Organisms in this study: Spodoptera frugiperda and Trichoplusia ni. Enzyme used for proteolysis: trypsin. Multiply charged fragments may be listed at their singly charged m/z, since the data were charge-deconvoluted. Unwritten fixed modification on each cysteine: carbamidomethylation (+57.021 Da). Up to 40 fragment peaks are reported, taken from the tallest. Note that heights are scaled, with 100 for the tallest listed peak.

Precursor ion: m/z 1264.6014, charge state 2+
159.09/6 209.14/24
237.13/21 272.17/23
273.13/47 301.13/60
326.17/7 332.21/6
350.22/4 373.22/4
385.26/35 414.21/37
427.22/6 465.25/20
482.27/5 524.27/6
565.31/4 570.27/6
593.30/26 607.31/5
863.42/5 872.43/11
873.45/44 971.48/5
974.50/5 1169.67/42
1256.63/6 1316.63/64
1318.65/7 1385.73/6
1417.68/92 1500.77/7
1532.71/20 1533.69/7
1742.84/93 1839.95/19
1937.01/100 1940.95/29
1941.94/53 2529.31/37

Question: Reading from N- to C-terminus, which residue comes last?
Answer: Arginine, symbol R.

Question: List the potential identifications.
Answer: NWISSPTPLDTPMNTPEFDIPR
Chance of being right: 90%
Not ruled out: none in contention

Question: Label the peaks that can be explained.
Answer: 1742.84 [y15], 1417.68 [y12], 1316.63 [y11], 301.13 [b2], 273.13 [a2], 873.45 [y7], 414.21 [b3], 385.26 [y3], 1940.95 [y17], 272.17 [y2], 1532.71 [y13], 326.17 [PLD internal], 427.22 [TPLD internal], 159.09 [Imm-W], 570.27 [b5-H2O], 524.27 [PTPLD internal], 482.27 [y4-H2O], 863.42 [y15-NH3^2], 974.50 [y8]

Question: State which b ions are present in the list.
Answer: b2 and b3.

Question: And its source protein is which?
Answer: FAM172 family protein homolog CG10038 (LOC113493804, A0A7E5VH27, Trichoplusia ni), residues 275 to 296.

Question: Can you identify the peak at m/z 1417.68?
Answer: m/z 1417.68 is y12: the last 12 residues (TPMNTPEFDIPR), charge 1+.